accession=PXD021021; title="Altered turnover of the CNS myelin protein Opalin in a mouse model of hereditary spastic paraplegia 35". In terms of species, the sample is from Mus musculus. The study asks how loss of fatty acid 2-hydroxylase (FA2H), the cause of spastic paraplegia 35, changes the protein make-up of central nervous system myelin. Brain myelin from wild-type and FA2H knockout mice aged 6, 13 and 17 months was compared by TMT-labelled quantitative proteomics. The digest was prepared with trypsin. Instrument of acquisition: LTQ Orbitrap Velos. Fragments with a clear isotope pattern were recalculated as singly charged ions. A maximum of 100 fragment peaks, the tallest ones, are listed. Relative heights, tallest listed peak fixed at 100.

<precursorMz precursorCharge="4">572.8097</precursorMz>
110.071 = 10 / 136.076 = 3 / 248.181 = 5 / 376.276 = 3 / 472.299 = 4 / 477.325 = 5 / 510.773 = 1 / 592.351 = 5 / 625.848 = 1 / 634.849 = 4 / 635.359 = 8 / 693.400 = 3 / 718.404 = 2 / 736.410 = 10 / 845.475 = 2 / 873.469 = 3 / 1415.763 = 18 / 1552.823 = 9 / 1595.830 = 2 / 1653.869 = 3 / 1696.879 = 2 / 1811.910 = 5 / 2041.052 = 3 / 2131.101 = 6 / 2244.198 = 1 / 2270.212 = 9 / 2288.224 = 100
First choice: (+42.01)-M(+15.99)QAGPVQAVPPPPPVATESK(+229.16)
Estimated confidence: uncertain
Close rivals: none
Precursor neutral mass: 2287.210 Da
Marked peaks: 2288.224 is prec, 592.351 is y3, 376.276 is y1, 693.400 is y4, 1696.879 is b17, 1595.830 is b16